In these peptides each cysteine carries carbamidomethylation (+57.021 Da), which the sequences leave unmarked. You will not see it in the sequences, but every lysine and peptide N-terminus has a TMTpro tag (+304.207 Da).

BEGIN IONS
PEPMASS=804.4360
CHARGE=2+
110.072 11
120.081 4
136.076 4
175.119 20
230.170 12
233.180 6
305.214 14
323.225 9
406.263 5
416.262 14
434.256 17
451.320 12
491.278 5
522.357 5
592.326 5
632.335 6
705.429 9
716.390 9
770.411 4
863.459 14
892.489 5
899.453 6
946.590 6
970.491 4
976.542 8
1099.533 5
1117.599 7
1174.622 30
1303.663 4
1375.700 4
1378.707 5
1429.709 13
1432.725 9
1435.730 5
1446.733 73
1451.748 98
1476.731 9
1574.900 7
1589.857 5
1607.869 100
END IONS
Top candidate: EGPQFISEAAVR
P(correct): 99%
Alternative assignments: nothing close
PTMs: only the fixed ones; Chemical formula: C65[13C]7H115N17[15N]2O22; Precursor mass error: -4.0 ppm; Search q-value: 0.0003; Protein match: ER membrane protein complex subunit 6 (EMC6, A0A9F2RC39); Location: 9-20; Taxon: Python bivittatus
Fragment matches:
- y1 +R, 175.119
- y4 +AAV, 416.262
- y6 +SE, 632.335
- y8 +FI, 892.489
- y10 +PQ, 1117.599
- y11 +G, 1174.622
- b1 +E, 434.256
- b2 +G, 491.278
- b4 +PQ, 716.390
- b5 +F, 863.459
- b6 +I, 976.542
- a1, 406.263
- prec, 1607.869
- F immonium, 120.081
- whole tag, 305.214

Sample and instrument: Species of origin: Python bivittatus. Experimental condition: material: heart ventricle tissue; mixed: pooled feeding timepoints (TMT multiplex). Proteins were cut into peptides with trypsin. The experiment used Q Exactive HF-X as its mass spectrometer. Fragment peaks have been charge-reduced to 1+ wherever their charge could be determined.